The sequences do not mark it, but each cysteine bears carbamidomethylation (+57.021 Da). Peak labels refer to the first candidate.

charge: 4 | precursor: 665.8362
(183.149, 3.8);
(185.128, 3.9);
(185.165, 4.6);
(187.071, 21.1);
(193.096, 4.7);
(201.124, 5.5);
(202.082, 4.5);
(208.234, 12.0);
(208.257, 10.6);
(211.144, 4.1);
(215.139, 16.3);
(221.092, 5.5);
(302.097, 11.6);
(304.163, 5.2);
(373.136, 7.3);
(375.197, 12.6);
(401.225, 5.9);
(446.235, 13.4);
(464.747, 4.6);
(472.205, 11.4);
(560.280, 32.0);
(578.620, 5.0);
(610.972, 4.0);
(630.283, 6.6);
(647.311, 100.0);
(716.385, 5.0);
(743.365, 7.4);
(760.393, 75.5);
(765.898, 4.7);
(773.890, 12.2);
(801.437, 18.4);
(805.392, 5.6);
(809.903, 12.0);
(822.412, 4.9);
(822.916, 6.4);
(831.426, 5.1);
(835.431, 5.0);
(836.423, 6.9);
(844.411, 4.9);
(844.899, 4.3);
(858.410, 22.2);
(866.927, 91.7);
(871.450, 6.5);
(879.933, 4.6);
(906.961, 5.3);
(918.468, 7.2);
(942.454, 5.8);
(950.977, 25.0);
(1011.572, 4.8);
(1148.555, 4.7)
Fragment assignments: 185.128 [internal-LA], 187.071 [b(2)], 201.124 [internal-IS], 202.082 [internal-SN], 302.097 [b(3)], 304.163 [y(2)], 373.136 [b(4)], 375.197 [y(3)], 446.235 [y(4)], 464.747 [y(9)(2+)], 472.205 [b(5)], 560.280 [y(5)], 630.283 [y(6)-17], 647.311 [y(6)], 743.365 [y(7)-17], 760.393 [y(7)], 809.903 [b(15)(2+)], 831.426 [y(8)], 835.431 [b(8)], 858.410 [b(16)-17(2+)], 866.927 [b(16)(2+)], 942.454 [b(18)-17(2+)], 950.977 [b(18)(2+)]
Interpretation: DADAVIHLANKHDFANPAISNAAER (prob. 99%)
Modifications: none
Matched intensity: 73%
Organism: Amycolatopsis mediterranei
Order taken from the database: D1-A2, I6-L8, A9-A15, E24-R25

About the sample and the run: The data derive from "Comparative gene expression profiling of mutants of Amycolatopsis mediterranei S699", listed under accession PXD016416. The material is from Amycolatopsis mediterranei S699. The proteins underwent trypsin digestion. Data were collected on Q Exactive.